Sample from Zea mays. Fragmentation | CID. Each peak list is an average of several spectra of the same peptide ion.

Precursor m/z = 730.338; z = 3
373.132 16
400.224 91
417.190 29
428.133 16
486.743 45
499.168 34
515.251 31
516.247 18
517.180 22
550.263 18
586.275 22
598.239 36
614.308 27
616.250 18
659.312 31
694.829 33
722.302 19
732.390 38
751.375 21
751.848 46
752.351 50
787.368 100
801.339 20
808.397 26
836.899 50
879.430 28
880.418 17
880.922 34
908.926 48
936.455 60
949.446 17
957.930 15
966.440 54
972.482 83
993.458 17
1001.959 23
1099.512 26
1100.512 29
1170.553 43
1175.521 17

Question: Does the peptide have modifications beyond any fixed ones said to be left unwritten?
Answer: No, there is none to report.

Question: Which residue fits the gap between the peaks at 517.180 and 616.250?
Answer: A difference of 99.070 is observed; it matches valine (V), residue mass 99.068.

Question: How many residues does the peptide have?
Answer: The peptide is 22 residues long.

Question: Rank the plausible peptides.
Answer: DAADGSVANAFAYGAGHVDPQR (0.99)

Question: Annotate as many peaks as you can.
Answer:
* 373.132 = b4
* 400.224 = y3
* 499.168 = b6-18
* 515.251 = y4
* 516.247 = y4 isotope
* 517.180 = b6
* 550.263 = y10^2
* 598.239 = b7-18
* 616.250 = b7
* 659.312 = y12^2
* 694.829 = y13^2
* 751.375 = y6
* 751.848 = y14^2
* 752.351 = y14^2 isotope
* 787.368 = y15^2
* 808.397 = y7
* 836.899 = y16^2
* 879.430 = y8
* 880.418 = y17^2
* 880.922 = y17^2 isotope
* 908.926 = y18^2
* 936.455 = y9
* 957.930 = y19-17^2
* 966.440 = y19^2
* 1001.959 = y20^2
* 1099.512 = y10
* 1100.512 = y10 isotope
* 1170.553 = y11